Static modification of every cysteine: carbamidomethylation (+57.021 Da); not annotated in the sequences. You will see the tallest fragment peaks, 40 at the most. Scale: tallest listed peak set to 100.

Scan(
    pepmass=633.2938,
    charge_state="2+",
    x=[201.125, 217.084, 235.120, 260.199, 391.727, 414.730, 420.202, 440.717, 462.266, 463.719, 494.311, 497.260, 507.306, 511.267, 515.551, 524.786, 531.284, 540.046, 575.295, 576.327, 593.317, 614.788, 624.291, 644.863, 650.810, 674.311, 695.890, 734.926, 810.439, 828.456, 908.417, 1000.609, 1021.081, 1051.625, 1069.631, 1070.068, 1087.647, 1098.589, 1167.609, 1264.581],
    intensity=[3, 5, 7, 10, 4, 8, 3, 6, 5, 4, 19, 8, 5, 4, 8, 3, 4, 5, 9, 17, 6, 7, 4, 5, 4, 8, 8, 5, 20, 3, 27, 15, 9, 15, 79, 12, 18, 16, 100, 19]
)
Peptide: S(+79.97)PARIS(+79.97)PHIK (prob. 90%)
Precursor error: +0.0 ppm
Bond coverage: 3 of 9
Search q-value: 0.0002
Protein: AT-rich interactive domain-containing protein 4A (ARID4A, P29374)
Organism: Homo sapiens
Order not fixed by the main ion series: P2-S6, P7-H8, I9-K10
Assignments:
ion	m/z
y2	260.20
y4	494.31
y9	1098.59
y9-H3PO4	1000.61
b5-H3PO4	507.31
b6-H3PO4	674.31
b8-H3PO4	908.42
prec-H2O++	624.29

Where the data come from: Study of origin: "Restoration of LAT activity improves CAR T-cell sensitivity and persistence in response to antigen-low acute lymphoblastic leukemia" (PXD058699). Origin (species): Homo sapiens. The digestion used trypsin. Acquired on Q Exactive HF-X. Processing: isotope clusters collapsed and converted to charge 1; other peaks left as measured.